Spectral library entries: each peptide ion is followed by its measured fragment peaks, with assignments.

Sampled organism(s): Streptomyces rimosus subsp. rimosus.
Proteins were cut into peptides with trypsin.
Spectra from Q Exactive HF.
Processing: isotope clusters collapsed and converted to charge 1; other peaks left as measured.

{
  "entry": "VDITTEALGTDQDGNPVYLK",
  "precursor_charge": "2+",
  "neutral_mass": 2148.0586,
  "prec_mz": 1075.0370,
  "peak_list": {"169.097": 3,"169.134": [2, "internal-PV-CO"],"175.120": 12,"185.093": [5, "internal-TT-H2O"],"185.129": [3, "internal-AL"],"197.129": [7, "internal-PV"],"201.087": [3, "internal-EA"],"201.123": [5, "internal-DI-CO"],"203.103": [5, "internal-TT"],"213.087": [4, "internal-TE-H2O"],"215.103": [5, "b2"],"215.139": [5, "internal-IT"],"226.119": 3,"229.118": [4, "internal-DI"],"231.097": [3, "internal-TE"],"249.160": 3,"254.151": 3,"260.198": [14, "y2"],"272.175": 12,"297.158": 3,"300.157": 3,"302.136": [8, "internal-TEA"],"312.156": [5, "internal-DIT-H2O"],"314.136": [7, "internal-TTE-H2O"],"328.189": [5, "b3"],"330.166": [6, "internal-DIT"],"332.148": [3, "internal-TTE"],"344.148": 3,"360.193": [10, "internal-PVY"],"381.173": 3,"385.174": 4,"395.196": 3,"403.185": [12, "internal-TTEA"],"411.224": [8, "b4-H2O"],"413.206": 5,"420.204": 2,"423.262": [24, "y3"],"429.239": [9, "b4"],"494.264": 4,"512.274": [6, "b5-H2O"],"516.271": 4,"530.281": [5, "b5"],"542.251": 4,"546.242": 4,"560.262": 4,"599.272": 5,"613.289": 4,"617.281": 9,"619.384": [55, "y5"],"623.309": 5,"625.335": 4,"631.300": 12,"641.316": [8, "b6-H2O"],"643.341": 11,"659.324": [5, "b6"],"671.232": 3,"685.346": 3,"694.342": 9,"712.357": [10, "b7-H2O"],"730.364": [15, "b7"],"733.426": [4, "y6"],"744.387": 4,"790.451": [27, "y7"],"843.450": [3, "b8"],"844.474": 3,"905.481": [9, "y8"],"989.500": 4,"997.485": 3,"1016.508": [8, "y9-NH3"],"1033.538": [12, "y9"],"1044.562": 4,"1047.441": 3,"1053.535": 4,"1057.573": 3,"1066.533": [4, "prec-NH3++"],"1067.515": 3,"1148.566": [17, "y10"],"1160.539": 3,"1184.154": 3,"1207.646": 4,"1208.164": 2,"1249.609": [20, "y11"],"1288.630": [8, "y12-H2O"],"1289.623": [10, "y12-NH3"],"1306.633": [100, "y12"],"1401.701": [6, "y13-H2O"],"1419.715": [43, "y13"],"1473.734": [3, "y14-NH3"],"1490.759": [31, "y14"],"1505.740": 8,"1506.718": 29,"1523.685": 6,"1524.719": 3,"1557.805": 4,"1606.843": 9,"1619.801": [6, "y15"],"1720.845": [10, "y16"],"1822.904": 3,"2056.151": 5,"2149.155": 99}
}
Confidence: 99%

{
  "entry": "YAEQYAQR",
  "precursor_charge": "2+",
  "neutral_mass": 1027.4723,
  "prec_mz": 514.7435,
  "peak_list": {"72.082": 5,"84.045": [4, "E-H2O immonium"],"84.082": 10,"86.097": 27,"91.055": 1,"101.072": [5, "Q immonium"],"102.056": [8, "E immonium"],"106.045": 2,"110.072": 34,"112.088": [5, "R-NH3 immonium"],"113.071": 1,"115.087": 1,"116.071": 1,"119.050": 2,"120.081": 2,"127.087": 1,"129.066": 4,"129.103": 14,"130.087": 5,"136.076": [100, "Y immonium"],"138.066": 2,"141.102": 3,"143.118": 2,"147.044": 2,"147.076": 3,"147.113": 10,"155.082": 1,"155.093": 5,"157.109": [2, "y1-H2O"],"157.133": 1,"158.092": [2, "y1-NH3"],"166.062": 1,"169.097": 3,"171.113": 1,"173.092": [3, "internal-AE-CO"],"175.119": [40, "y1"],"178.134": 1,"181.109": 5,"187.145": 2,"191.094": 5,"192.077": 1,"199.181": 11,"200.103": [1, "internal-AQ"],"201.088": [6, "internal-AE"],"204.135": 5,"207.113": [56, "a2"],"209.105": 7,"226.119": 2,"227.176": 9,"228.134": 1,"230.114": 1,"235.085": 2,"235.108": [27, "b2"],"237.135": 2,"240.098": 6,"244.166": 7,"246.182": 3,"252.110": 9,"270.179": 5,"286.151": [4, "y2-NH3"],"288.203": 14,"298.097": 8,"298.188": 5,"301.188": 20,"303.178": [9, "y2"],"349.127": 3,"350.109": 4,"357.189": [3, "y3-NH3"],"359.241": 7,"364.150": [5, "b3"],"366.718": 24,"367.136": 15,"374.215": [17, "y3"],"386.207": 3,"399.211": 15,"403.163": 3,"407.277": 3,"428.157": 2,"435.273": 2,"458.310": 15,"458.778": 12,"473.165": 2,"474.204": [1, "b4-H2O"],"492.205": [2, "b4"],"520.266": 1,"537.279": [31, "y4"],"544.337": 2,"572.334": 2,"578.338": 2,"595.369": 33,"647.329": 2,"648.311": [8, "y5-NH3"],"665.339": [29, "y5"],"732.434": 10,"768.426": 5,"770.257": 2,"776.366": [8, "y6-H2O"],"794.381": [47, "y6"],"803.465": 27,"865.417": [31, "y7"]}
}
Confidence: 99%

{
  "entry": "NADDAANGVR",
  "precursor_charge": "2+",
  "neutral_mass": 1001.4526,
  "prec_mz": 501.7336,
  "peak_list": {"70.030": 2,"70.066": 24,"72.082": [7, "V immonium"],"74.061": 2,"81.864": 1,"83.109": 2,"84.045": 4,"84.081": 8,"86.097": 12,"87.056": [20, "a1"],"88.040": [56, "D immonium"],"98.024": 2,"101.072": 3,"102.055": 2,"104.148": 1,"106.046": 4,"110.072": 19,"112.087": [5, "R-NH3 immonium"],"113.072": 12,"115.051": 5,"115.087": 3,"116.071": 2,"119.585": 2,"129.103": 11,"130.087": 3,"136.076": 3,"138.066": 2,"138.881": 1,"140.082": 2,"141.066": 28,"147.113": 2,"156.078": 5,"157.109": [4, "y1-H2O"],"158.093": [100, "a2"],"159.077": [9, "internal-AD-CO"],"169.061": [8, "b2-NH3"],"175.120": [47, "y1"],"178.280": 2,"181.110": 2,"186.088": [49, "b2"],"187.073": [10, "internal-AD"],"191.092": 12,"209.105": 4,"212.106": 2,"213.161": 2,"221.105": 2,"237.126": 2,"239.116": 2,"242.079": 4,"244.167": 2,"255.109": 2,"266.078": 3,"272.136": 11,"272.170": 3,"283.106": [2, "b3-H2O"],"284.090": [6, "b3-NH3"],"301.117": [5, "b3"],"302.099": [7, "internal-ADD"],"312.087": 2,"314.185": [3, "y3-NH3"],"322.190": 5,"327.133": 2,"331.211": [7, "y3"],"373.138": [2, "internal-ADDA"],"376.156": 2,"381.108": 2,"382.093": 3,"383.122": 3,"396.202": 4,"399.116": [3, "b4-NH3"],"428.228": [4, "y4-NH3"],"430.211": 5,"442.159": 2,"445.252": [25, "y4"],"445.738": 2,"466.278": 3,"473.245": 3,"484.289": 7,"488.277": 11,"493.218": [2, "prec-NH3++"],"516.292": [43, "y5"],"587.328": [53, "y6"],"635.323": 2,"702.357": [52, "y7"],"799.370": [5, "y8-H2O"],"800.361": [4, "y8-NH3"],"817.382": [90, "y8"],"888.422": [11, "y9"],"898.406": 34}
}
Confidence: 99%